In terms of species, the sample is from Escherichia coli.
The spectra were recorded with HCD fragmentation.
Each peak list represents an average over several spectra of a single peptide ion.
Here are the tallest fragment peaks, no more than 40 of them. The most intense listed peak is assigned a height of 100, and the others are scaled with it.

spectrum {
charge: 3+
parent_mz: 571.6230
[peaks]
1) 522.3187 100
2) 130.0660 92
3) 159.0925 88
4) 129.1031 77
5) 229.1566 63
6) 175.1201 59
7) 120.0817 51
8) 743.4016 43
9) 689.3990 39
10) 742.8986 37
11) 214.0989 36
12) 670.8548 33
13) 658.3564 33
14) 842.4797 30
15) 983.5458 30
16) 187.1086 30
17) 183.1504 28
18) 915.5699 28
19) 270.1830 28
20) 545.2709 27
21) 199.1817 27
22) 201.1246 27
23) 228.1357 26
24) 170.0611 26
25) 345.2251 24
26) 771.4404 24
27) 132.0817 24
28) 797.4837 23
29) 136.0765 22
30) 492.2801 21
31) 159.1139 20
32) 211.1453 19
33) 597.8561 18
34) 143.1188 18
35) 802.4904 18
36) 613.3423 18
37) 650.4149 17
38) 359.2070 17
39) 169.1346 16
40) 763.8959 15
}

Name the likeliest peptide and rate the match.
WWDLEGEFKPLHR [high]

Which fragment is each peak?
175.12	y1
522.32	y4
650.41	y5
797.48	y6
983.55	y8
492.28	y8++
613.34	y10++
670.85	y11++
763.90	y12++
120.08	imm. F
159.09	imm. W

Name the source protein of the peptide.
Ubiquinone biosynthesis O-methyltransferase (ubiG, P17993), residues 27 to 39.

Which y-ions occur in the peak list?
y1, y4, y5, y6, y8, y10, y11 and y12.